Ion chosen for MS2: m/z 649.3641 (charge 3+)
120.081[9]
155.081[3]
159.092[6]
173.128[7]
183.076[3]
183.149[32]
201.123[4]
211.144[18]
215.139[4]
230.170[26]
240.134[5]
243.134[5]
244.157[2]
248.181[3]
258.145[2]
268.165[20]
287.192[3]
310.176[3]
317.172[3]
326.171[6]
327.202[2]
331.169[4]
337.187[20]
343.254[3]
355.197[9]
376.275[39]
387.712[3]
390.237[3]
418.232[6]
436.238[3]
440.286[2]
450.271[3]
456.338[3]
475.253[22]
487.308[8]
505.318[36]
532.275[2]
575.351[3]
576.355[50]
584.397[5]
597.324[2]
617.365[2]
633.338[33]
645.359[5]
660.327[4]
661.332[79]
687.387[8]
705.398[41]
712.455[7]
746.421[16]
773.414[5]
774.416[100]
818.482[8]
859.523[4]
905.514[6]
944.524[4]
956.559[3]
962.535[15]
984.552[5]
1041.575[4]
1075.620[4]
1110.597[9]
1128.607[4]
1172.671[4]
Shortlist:
1. (tmt)-GMGWLPLGSLEAEK(tmt), probability 99%
Elemental formula: C83[13C]8H146N18[15N]2O24S; Calculated monoisotopic mass: 1945.0749 Da; Intensity explained: 86%; Cleavages seen: 13 of 13; From protein: Nebulin (NEB, F6U1P4); Species: Equus caballus; Stretches of unproven order: none
Matched peaks: 774.42 [b5], 661.33 [b4], 576.36 [y3], 705.40 [y4], 376.28 [y1], 505.32 [y2], 633.34 [a4], 183.15 [internal LP-CO], 230.17 [whole tag], 475.25 [b3], 268.17 [internal PLG], 211.14 [internal LP], 746.42 [a5], 962.54 [y7], 355.20 [internal PLGS], 1110.60 [b9-H2O], 687.39 [y4-H2O], 818.48 [y5], 487.31 [y2-H2O], 173.13 [internal SL-CO], 159.09 [immonium W], 905.51 [y6], 418.23 [b2], 984.55 [b7], 240.13 [internal LGS-H2O], 243.13 [internal LE], 944.52 [y7-H2O], 1075.62 [y8], 201.12 [internal SL], 215.14 [internal LE-CO], 1041.58 [b8], 1172.67 [y9], 1128.61 [b9], 287.19 [b1], 390.24 [a2], 956.56 [a7], 258.15 [internal LGS], 244.16 [y2-H2O++], 597.32 [internal PLGSLE]

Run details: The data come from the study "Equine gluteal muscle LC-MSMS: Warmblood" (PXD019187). The sample material stems from Equus caballus. Snap-frozen gluteal muscle in RIPA buffer; FASP trypsin digest; C18 desalting; TMT10 labelling, pooled; OFFGEL fractionation into 12 fractions; EASY-nLC 1200 C18 nano-LC; Q Exactive HF-X, top 20 HCD. Sample conditions: strain: Warmblood; material: gluteus medius muscle; mixed groups: myofibrillar myopathy and control horses in one TMT10 set; extract: RIPA buffer protein extract, tryptic peptides. The digest was prepared with trypsin.